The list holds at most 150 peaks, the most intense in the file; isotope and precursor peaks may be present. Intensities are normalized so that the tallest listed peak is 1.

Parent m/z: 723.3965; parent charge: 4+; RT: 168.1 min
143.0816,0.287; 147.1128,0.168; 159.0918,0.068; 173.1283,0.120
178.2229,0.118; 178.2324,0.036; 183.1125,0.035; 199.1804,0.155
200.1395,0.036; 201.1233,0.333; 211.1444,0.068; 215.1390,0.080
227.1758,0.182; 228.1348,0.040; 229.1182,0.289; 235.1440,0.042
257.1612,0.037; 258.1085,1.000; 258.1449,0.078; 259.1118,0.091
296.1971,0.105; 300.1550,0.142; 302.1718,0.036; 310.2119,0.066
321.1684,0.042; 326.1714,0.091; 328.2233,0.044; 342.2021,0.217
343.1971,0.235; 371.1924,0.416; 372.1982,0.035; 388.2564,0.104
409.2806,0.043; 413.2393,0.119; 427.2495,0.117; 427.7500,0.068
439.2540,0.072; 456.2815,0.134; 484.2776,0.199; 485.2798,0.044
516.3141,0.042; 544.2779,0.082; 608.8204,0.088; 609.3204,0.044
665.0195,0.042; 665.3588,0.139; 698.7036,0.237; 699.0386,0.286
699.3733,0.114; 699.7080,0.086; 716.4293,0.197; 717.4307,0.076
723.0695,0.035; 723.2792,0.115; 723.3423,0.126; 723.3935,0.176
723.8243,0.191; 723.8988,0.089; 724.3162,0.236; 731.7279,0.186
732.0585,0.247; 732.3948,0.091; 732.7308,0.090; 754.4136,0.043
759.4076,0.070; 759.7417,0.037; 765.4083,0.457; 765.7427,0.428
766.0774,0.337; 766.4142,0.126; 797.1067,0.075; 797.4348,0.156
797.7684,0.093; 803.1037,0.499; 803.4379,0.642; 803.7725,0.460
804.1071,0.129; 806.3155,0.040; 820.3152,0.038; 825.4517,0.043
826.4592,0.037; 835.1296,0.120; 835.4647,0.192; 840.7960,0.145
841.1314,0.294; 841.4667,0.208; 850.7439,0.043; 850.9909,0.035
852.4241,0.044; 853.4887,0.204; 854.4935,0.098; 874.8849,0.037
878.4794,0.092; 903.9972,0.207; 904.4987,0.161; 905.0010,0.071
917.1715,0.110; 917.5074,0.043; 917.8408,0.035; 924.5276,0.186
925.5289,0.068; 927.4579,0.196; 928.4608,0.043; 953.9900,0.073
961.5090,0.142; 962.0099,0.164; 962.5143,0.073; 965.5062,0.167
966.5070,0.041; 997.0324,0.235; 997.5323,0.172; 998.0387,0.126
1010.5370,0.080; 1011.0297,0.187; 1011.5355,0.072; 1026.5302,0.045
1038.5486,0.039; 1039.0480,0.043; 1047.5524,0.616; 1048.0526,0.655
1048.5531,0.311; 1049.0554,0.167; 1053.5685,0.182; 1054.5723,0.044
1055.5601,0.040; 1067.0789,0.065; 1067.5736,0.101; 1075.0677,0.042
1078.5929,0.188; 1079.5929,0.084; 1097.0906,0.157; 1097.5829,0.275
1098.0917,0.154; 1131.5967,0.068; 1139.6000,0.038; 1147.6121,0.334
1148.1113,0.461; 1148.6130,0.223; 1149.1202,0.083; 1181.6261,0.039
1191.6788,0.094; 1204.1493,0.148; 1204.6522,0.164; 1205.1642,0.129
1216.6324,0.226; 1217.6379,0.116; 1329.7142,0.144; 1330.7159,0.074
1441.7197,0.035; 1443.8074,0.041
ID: AADLLLTVTADHNLLLYEAHSLQLQK, 99%
PTMs: none | Error: -1.1 ppm | Share of listed intensity explained: 81% | Bond coverage: 20 of 25 | Protein: Transducin beta-like protein 3 (Tbl3, Q8C4J7) | Species: Mus musculus | Measured neutral mass: 2889.557 Da
Peak assignments: 143.0816 [b2], 147.1128 [y1], 173.1283 [TV-CO internal], 183.1125 [TV-H2O internal], 199.1804 [LL-CO internal], 200.1395 [NL-CO internal], 201.1233 [TV internal], 215.1390 [LT internal], 227.1758 [LL internal], 228.1348 [NL internal], 229.1182 [DL internal], 257.1612 [y2-H2O], 258.1085 [b3], 258.1449 [y2-NH3], 259.1118 [b3 iso1], 300.1550 [ADL internal], 302.1718 [TVT internal], 310.2119 [LLT-H2O internal], 328.2233 [LLT internal], 342.2021 [DLL internal], 343.1971 [a4], 371.1924 [b4], 372.1982 [b4 iso1], 388.2564 [y3], 413.2393 [ADLL internal], 427.2495 [y7 2+], 427.7500 [y7 2+ iso1], 456.2815 [a5], 484.2776 [b5], 485.2798 [b5 iso1], 516.3141 [y4], 608.8204 [y10 2+], 609.3204 [y10 2+ iso1], 665.0195 [y17 3+], 665.3588 [y11 2+], 698.7036 [y18 3+], 699.0386 [y18 3+ iso1], 699.3733 [y18 3+ iso2], 699.7080 [y18 3+ iso3], 716.4293 [y6], 717.4307 [y6 iso1], 723.3935 [p 4+], 731.7279 [y19 3+], 732.0585 [y19 3+ iso1], 732.3948 [y19 3+ iso2], 732.7308 [y19 3+ iso3], 765.4083 [y20 3+], 765.7427 [y20 3+ iso1], 766.0774 [y20 3+ iso2], 766.4142 [y20 3+ iso3], 803.1037 [y21 3+], 803.4379 [y21 3+ iso1], 803.7725 [y21 3+ iso2], 804.1071 [y21 3+ iso3], 840.7960 [y22 3+], 841.1314 [y22 3+ iso1], 841.4667 [y22 3+ iso2], 853.4887 [y7], 854.4935 [y7 iso1], 903.9972 [y15 2+], 904.4987 [y15 2+ iso1], 905.0010 [y15 2+ iso2], 924.5276 [y8], 925.5289 [y8 iso1], 961.5090 [y16 2+], 962.0099 [y16 2+ iso1], 962.5143 [y16 2+ iso2], 997.0324 [y17 2+], 997.5323 [y17 2+ iso1], 998.0387 [y17 2+ iso2], 1010.5370 [b19-H2O 2+], 1011.0297 [b19-NH3 2+], 1011.5355 [b19-NH3 2+ iso1], 1038.5486 [y18-H2O 2+], 1039.0480 [y18-H2O 2+ iso1], 1047.5524 [y18 2+], 1048.0526 [y18 2+ iso1], 1048.5531 [y18 2+ iso2], 1049.0554 [y18 2+ iso3], 1053.5685 [y9], 1054.5723 [y9 iso1], 1097.0906 [y19 2+], 1097.5829 [y19 2+ iso1], 1098.0917 [y19 2+ iso2], 1131.5967 [b21 2+], 1147.6121 [y20 2+], 1148.1113 [y20 2+ iso1], 1148.6130 [y20 2+ iso2], 1149.1202 [y20 2+ iso3], 1204.1493 [y21 2+], 1204.6522 [y21 2+ iso1], 1205.1642 [y21 2+ iso2], 1216.6324 [y10], 1217.6379 [y10 iso1], 1329.7142 [y11], 1330.7159 [y11 iso1]

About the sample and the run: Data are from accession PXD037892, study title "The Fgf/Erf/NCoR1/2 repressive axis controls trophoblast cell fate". Species sampled: Mus musculus. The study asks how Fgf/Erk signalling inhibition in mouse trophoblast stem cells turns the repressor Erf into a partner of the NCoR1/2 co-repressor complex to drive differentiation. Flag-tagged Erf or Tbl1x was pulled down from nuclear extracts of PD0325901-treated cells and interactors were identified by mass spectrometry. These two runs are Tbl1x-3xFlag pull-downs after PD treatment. Sample details: strain: TSGFP trophoblast stem cell line; material: trophoblast stem cells; genotype: Tbl1x-3xFlag overexpression; treatment: PD0325901; dose: 3 µM; extract: anti-FLAG co-immunoprecipitation of nuclear extract, on-bead digest; method: Orbitrap Fusion Lumos. Enzymatic digestion was performed using trypsin. Tandem mass spectra were obtained by HCD.